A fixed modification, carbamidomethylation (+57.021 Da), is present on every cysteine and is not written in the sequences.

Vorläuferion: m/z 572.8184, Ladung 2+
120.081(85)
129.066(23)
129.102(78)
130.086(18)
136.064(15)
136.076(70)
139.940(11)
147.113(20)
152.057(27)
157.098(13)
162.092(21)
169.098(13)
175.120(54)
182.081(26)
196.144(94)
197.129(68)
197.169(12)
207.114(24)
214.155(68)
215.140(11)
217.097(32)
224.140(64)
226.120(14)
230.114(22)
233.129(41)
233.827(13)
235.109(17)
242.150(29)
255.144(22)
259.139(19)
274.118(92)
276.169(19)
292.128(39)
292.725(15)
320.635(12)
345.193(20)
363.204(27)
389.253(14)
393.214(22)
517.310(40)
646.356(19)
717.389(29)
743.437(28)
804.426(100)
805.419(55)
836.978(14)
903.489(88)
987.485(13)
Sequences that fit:
1. QLVSAEQLTR (confidence 99%)
PTMs: none; Calculated monoisotopic mass: 1143.6248 Da; Mass error: -2.2 ppm; Intensity explained: 33%; Backbone bonds with an ion: 8 of 9; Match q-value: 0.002; Species: Planoprotostelium fungivorum; Observed mass: 1143.622 Da; Stretches of unproven order: Q1-L2
Ion assignments:
- y1, 175.120
- a2, 214.155
- b2-H2O, 224.140
- b2, 242.150
- y2-NH3, 259.139
- y2, 276.169
- y3, 389.253
- y4, 517.310
- y5, 646.356
- y6, 717.389
- y7, 804.426
- y8, 903.489

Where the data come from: The peptides result from digestion with trypsin. The instrument was Q Exactive HF.